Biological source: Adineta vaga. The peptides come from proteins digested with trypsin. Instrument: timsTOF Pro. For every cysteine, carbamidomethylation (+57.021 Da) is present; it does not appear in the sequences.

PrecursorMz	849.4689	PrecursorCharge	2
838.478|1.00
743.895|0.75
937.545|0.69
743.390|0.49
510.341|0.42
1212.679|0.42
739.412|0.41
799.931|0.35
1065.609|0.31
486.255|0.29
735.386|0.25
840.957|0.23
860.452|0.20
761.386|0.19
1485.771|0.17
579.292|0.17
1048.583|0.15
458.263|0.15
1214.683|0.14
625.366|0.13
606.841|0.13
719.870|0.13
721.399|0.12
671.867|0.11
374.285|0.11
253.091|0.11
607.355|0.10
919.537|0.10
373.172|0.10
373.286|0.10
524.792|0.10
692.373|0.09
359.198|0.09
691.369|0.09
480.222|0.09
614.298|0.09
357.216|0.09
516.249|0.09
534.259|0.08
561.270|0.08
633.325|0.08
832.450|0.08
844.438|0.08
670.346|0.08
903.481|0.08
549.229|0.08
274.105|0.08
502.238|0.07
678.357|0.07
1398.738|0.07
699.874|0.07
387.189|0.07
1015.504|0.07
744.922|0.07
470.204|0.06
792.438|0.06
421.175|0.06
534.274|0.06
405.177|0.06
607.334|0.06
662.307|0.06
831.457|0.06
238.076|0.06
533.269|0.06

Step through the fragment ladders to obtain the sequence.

The precursor's neutral mass is 1696.923 Da, given m/z 849.4689 and charge 2+.

In the y series, reading runs from the C-terminus and begins at water plus a proton (19.018):
y 510.341: +491.323 = residues not identified by this step
y 625.366: +115.025 = D
y 739.412: +114.046 = N
y 838.478: +99.066 = V
y 937.545: +99.067 = V
y 1065.609: +128.064 = Q
y 1212.679: +147.070 = F
y 1398.738: +186.059 = possibly A + D, or E + G
y 1485.771: +87.033 = S
End of the y ladder to MH+: 212.16 = possibly L/I + V

With a proton (1.007) as the starting point, the b ladder from the N-terminus reads:
b 357.216: +356.209 = residues not identified by this step
b 486.255: +129.039 = E
b 633.325: +147.070 = F
b 761.386: +128.061 = Q
b 860.452: +99.066 = V

Given the precursor mass, the b ion at 357.216 and the y ion at 1398.738 break bonds that are 57.02 apart: G

Together the steps give {212.16}SGEFQVVND{491.323}, with each open stretch written as its mass.

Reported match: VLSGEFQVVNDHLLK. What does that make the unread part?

The gap of 212.16 is VL, calculated 212.152.
The gap of 491.323 is HLLK, calculated 491.322.
Peptide mass: 1696.915 Da (calculated).

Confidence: 0.99
Annotation: 510.341 is y4, 625.366 is y5, 739.412 is y6, 838.478 is y7, 937.545 is y8, 1065.609 is y9, 1212.679 is y10, 606.841 is y10²⁺, 1398.738 is y12, 699.874 is y12²⁺, 1485.771 is y13, 743.390 is y13²⁺, 799.931 is y14²⁺, 357.216 is b4, 486.255 is b5, 633.325 is b6, 761.386 is b7, 860.452 is b8, 719.870 is b13²⁺, 607.355 is y5-H2O, 721.399 is y6-H2O, 919.537 is y8-H2O, 1048.583 is y9-NH3, 524.792 is y9-NH3²⁺, 458.263 is a5, 840.957 is prec-NH3²⁺, 253.091 is internal DH, 274.105 is internal SGE, 387.189 is internal LSGE, 405.177 is internal EFQ, 421.175 is internal SGEF, 480.222 is internal NDHL, 743.895 is y13²⁺+i